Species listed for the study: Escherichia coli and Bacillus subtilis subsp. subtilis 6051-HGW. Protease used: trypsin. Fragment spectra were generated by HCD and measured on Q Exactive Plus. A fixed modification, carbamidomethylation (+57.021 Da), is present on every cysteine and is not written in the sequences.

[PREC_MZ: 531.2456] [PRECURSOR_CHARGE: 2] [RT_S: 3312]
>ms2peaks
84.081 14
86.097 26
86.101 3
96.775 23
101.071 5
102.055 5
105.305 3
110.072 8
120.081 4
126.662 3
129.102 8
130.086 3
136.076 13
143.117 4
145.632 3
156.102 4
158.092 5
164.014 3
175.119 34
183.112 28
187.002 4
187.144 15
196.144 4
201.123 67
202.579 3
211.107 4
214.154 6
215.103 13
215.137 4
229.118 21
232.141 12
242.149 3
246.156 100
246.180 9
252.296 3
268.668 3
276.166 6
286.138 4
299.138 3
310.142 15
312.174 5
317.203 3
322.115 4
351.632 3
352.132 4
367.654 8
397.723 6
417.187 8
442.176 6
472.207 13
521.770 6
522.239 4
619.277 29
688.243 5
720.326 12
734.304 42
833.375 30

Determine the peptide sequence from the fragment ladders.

Precursor m/z 531.2456, charge 2+, neutral mass 1060.477 Da.

For the y series, read from the C-terminus and start from water plus a proton (19.018):
y1 175.119: +156.101 = R
y2 312.174: +137.055 = H
y3 472.207: +160.033 = C(+57.02)
y4 619.277: +147.070 = F
y5 734.304: +115.027 = D
y6 833.375: +99.071 = V
Gap between the last y ion and the whole peptide (MH+): 228.11 = a mass that would fit D + L/I, or E + V, or M + P

Partial sequence: {228.11}VDFCHR.

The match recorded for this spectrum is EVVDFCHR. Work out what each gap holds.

Gap 228.11 -> EV (228.111)
Its calculated mass is 1060.476 Da, and the precursor gives 1060.477.

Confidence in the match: 99%
Peak identities: a2 = 201.123; y5 = 734.304; y1 = 175.119; y6 = 833.375; y4 = 619.277; b2 = 229.118; y4²⁺ = 310.142; internal-VD = 215.103; y3 = 472.207; imm(H) = 110.072; y6²⁺ = 417.187; y5²⁺ = 367.654; y2 = 312.174; y1-NH3 = 158.092; a1 = 102.055; imm(F) = 120.081; precursor-H2O²⁺ = 522.239; b2-H2O = 211.107